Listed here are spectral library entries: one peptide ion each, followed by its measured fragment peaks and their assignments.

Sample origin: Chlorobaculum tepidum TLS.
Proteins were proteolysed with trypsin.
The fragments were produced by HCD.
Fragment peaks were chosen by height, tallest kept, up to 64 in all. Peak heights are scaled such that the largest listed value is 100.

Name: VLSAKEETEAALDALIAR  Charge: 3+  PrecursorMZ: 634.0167
185.13 10 int. AL
185.16 49 a2+
187.07 10 int. DA
198.73 9
200.14 12 int. AK
201.12 14 int. LS
213.16 28 b2+
214.12 10
217.08 11
226.75 11
227.18 11 int. LI
229.12 18 int. LD
240.13 10
247.14 13
274.10 13
298.92 11
326.14 13
332.19 13
359.24 34 y3+
441.13 12
447.22 11
472.32 18 y4+
485.24 10 b9-H2O++
542.28 13
543.36 52 y5+
569.34 27
570.27 27
658.39 100 y6+
721.71 12
742.46 13
771.47 49 y7+
775.35 16
842.51 45 y8+
844.94 17
846.38 20
900.99 17 y17++
913.55 18 y9+
1002.84 13
1002.96 14
1334.91 12
1521.21 12
Posterior probability: 99%

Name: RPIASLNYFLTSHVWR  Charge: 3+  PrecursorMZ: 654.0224
183.69 3
201.12 5 int. SL
209.14 3
225.10 3 int. SH
225.76 3
228.13 3 int. LN
229.12 3
233.16 4
234.11 3
237.13 7 b2-NH3+
280.14 3
283.14 5
299.17 7 y4++
301.13 3
324.17 4 int. SHV
326.15 6 int. TSH
342.68 5 y5++
342.70 3
360.92 3
361.20 11 y2+
376.72 8 b7++
392.61 3
393.21 8 y6++
414.47 3
438.28 4 b4+
444.26 4
449.75 6 y7++
458.26 9 b8++
460.27 17 y3+
507.31 8 b5-H2O+
525.32 18 b5+
597.33 19 y4+
610.41 6 a6+
638.40 23 b6+
641.85 5
648.68 5
666.35 3 y5-H2O+
671.36 3
684.36 35 y5+
724.45 7 a7+
742.39 4 b13-NH3++
752.44 100 b7+
752.52 6
785.41 82 y6+
880.48 4 y7-H2O+
887.51 31 a8+
898.49 69 y7+
915.50 60 b8+
923.46 4
1002.98 5
1009.58 4
1018.56 5
1030.55 4
1031.55 11
1034.58 12 a9+
1045.56 43 y8+
1062.57 28 b9+
1144.64 8
1147.66 7 a10+
1175.66 4 b10+
1208.63 7 y9+
1364.74 3
Posterior probability: 99%

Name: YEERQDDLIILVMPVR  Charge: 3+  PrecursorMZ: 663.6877
185.16 6 int. LV-CO
197.13 5 int. PV
197.16 3
199.18 17 int. LI-CO
201.12 5
213.16 4 int. LV
215.14 2
218.15 3
227.18 14 int. LI
243.13 2 y4-NH3++
251.15 2
265.12 3 a2+
293.11 4 b2+
311.21 2
326.24 3 int. ILV
332.19 3
354.21 24 y3-NH3+
371.24 29 y3+
468.69 12 b7++
485.25 7 y4-NH3+
502.24 2
502.28 55 y4+
502.72 2
504.28 2
511.23 12
525.23 5 b8++
550.34 4
559.26 3
567.77 8
578.26 2 b4+
581.77 5 b9++
601.35 100 y5+
644.26 7
645.37 2
665.32 2
714.43 84 y6+
755.92 2
757.35 4
770.43 3
773.31 5
821.34 7 b6+
827.52 61 y7+
855.52 2
857.44 2
858.44 3 b14++
870.43 3
886.39 5
918.36 2 b7-H2O+
919.35 3 b7-NH3+
936.37 77 b7+
940.60 8 y8+
971.53 5
999.47 3
1031.44 2 b8-H2O+
1049.45 97 b8+
1084.61 6
1134.54 20 a9+
1153.69 3
1162.54 80 b9+
1197.69 2
1198.70 3
1247.62 6 a10+
1275.62 23 b10+
1388.71 5 b11+
Posterior probability: 99%